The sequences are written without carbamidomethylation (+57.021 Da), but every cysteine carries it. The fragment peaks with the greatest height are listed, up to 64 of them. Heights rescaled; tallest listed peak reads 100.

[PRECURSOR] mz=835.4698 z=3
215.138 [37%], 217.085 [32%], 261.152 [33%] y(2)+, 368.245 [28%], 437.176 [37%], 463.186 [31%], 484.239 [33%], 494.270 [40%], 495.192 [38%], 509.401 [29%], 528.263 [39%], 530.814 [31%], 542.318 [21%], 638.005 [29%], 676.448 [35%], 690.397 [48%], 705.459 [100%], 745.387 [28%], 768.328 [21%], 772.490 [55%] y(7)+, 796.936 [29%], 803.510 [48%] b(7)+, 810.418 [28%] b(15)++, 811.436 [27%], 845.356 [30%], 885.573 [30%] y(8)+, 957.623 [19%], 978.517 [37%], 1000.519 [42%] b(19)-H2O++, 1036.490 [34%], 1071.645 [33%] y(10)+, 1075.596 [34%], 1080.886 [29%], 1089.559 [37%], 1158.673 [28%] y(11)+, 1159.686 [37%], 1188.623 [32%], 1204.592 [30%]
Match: (pyro)-QRPLLIVAEDVESDALATLILNK
How sure: 90%
Formula: C112H190N28O36; Bonds covered: 6 of 22; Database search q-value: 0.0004; Stretches of unproven order: Q1-V7, A8-E12, D14-A15, A17-L21, N22-K23

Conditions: In terms of species, the sample is from Arabidopsis thaliana. Recorded for this sample: extract: IgG bead affinity purification, in-gel tryptic digest. The digest was prepared with trypsin. The experiment used maXis as its mass spectrometer.